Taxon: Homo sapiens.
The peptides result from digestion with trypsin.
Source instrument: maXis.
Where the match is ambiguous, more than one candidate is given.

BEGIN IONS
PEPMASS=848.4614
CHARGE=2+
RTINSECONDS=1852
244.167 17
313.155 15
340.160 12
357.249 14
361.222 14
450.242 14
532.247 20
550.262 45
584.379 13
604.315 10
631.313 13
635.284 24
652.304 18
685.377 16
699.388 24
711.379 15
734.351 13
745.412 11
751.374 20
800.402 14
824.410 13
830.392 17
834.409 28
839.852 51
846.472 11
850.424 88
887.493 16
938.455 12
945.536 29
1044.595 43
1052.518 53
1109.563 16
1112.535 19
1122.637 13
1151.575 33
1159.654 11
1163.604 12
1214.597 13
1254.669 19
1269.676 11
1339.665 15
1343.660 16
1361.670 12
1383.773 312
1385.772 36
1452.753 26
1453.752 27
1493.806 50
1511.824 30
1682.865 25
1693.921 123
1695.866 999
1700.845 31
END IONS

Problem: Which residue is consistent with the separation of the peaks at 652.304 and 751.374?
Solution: For a gap of 99.070, the match is valine (V), with residue mass 99.068.

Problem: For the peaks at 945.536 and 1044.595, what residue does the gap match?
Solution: That is a gap of 99.059, so it matches valine (V) (residue mass 99.068).

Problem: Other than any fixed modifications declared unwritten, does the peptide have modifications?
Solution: Modifications to report: none.

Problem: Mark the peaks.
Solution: y2 (244.167) | b3 (313.155) | int(PQN) (340.160) | y3 (357.249) | y5 (584.379) | b6-NH3 (635.284) | b6 (652.304) | b7-NH3 (734.351) | b7 (751.374) | y7 (846.472) | y8 (945.536) | y9 (1044.595) | b10 (1112.535) | y11-NH3 (1269.676) | b12 (1339.665) | y12 (1383.773) | b13 (1452.753) | b13 isotope (1453.752) | y13-H2O (1493.806) | y13 (1511.824)

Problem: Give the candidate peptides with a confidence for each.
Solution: SPQPQNVVFDVQIPK (confidence 99%)

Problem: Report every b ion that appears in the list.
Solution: b3, b6, b7, b10, b12 and b13.

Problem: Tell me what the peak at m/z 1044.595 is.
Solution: The signal at m/z 1044.595 corresponds to y9, namely the last 9 residues (VVFDVQIPK), charge 1+.

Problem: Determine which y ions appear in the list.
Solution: y2, y3, y5, y7, y8, y9, y12 and y13.

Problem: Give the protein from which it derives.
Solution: Inter-alpha-trypsin inhibitor heavy chain H2 (ITIH2, P19823), residues 98 to 112.